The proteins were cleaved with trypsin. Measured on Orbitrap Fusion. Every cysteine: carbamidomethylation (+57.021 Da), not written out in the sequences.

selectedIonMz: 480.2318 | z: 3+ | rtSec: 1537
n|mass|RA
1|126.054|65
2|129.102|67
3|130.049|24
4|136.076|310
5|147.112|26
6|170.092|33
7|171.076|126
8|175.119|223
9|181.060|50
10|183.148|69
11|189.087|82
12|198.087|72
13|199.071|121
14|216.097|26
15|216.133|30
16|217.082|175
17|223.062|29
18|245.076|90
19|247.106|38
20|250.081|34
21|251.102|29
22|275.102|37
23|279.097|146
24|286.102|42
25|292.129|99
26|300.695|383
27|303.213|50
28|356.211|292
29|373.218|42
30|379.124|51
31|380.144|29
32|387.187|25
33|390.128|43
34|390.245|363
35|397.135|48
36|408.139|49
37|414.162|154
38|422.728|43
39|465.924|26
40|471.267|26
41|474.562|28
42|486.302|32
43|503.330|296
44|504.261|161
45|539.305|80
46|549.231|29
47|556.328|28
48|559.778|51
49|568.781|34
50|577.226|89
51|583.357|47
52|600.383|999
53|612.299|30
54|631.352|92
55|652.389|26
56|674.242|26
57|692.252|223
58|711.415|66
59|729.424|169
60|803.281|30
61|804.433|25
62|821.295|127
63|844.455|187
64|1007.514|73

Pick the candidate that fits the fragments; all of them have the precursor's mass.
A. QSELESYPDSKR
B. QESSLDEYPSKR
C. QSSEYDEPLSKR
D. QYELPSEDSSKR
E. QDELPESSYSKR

Answer: C (QSSEYDEPLSKR). How many b and y ions does each candidate match? 5 for A, 5 for B, 14 for C, 4 for D and 3 for E.

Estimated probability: 99%
Interpreted peaks: imm Y (136.076), y1 (175.119), int(SE-CO) (189.087), b2-H2O (198.087), b2-NH3 (199.071), b2 (216.097), int(SK) (216.133), int(SE) (217.082), int(DE) (245.076), int(YD-CO) (251.102), int(YD) (279.097), b3-NH3 (286.102), y5 2+ (300.695), y2 (303.213), y6-H2O 2+ (356.211), y3-NH3 (373.218), int(SEY) (380.144), int(EYD-H2O) (390.128), y3 (390.245), int(EYD) (408.139), b4-H2O (414.162), y7 2+ (422.728), y4-NH3 (486.302), y4 (503.330), y8 2+ (504.261), y9-H2O 2+ (559.778), y9 2+ (568.781), b5-H2O (577.226), y5-NH3 (583.357), y5 (600.383), y10 2+ (612.299), b6-H2O (692.252), y6-H2O (711.415), y6 (729.424), b7-H2O (821.295), y7 (844.455), y8 (1007.514)